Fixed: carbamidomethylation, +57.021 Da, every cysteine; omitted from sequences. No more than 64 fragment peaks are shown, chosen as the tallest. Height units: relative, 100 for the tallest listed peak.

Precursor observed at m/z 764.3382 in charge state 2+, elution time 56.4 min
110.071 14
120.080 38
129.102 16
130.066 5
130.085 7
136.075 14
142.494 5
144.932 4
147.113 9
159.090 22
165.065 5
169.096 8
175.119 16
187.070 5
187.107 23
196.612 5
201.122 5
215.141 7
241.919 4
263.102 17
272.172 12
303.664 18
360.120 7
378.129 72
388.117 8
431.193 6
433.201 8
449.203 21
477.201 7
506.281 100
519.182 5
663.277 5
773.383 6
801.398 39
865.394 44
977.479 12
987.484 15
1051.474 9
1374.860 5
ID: FDDVWPM[Oxidation]DPHPR
ID confidence: 99%
Mods: oxidation on M7
Monoisotopic mass: 1526.6612 Da
Mass error: +0.4 ppm
Matched intensity: 71%
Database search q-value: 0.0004
From protein: HCLS1-associated protein X-1 (HAX1, O00165)
Residues: 169-180
Species: Homo sapiens
Measured neutral mass: 1526.662 Da
Order taken from the database: F1-D2, P6-D8, P9-H10
Interpreted peaks: y(1)+ +R (175.119); y(2)+ +P (272.172); y(4)+ +PH (506.281); y(7)+ +PM[Oxidation]D (865.394); y(7)++ (433.201); y(8)+ +W (1051.474); b(2)+ +FD (263.102); b(3)+ +D (378.129); b(4)+ +V (477.201); b(5)+ +W (663.277); y(7)-CH4SO+ (801.398); y(8)-CH4SO+ (987.484); b(3)-H2O+ (360.120); a(4)+ (449.203); imm H (110.071); imm F (120.080); imm W (159.090)

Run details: Species in the dataset: Caenorhabditis elegans and Homo sapiens. Protease for the digest: trypsin. MS instrument: Q Exactive HF | fragmentation: HCD.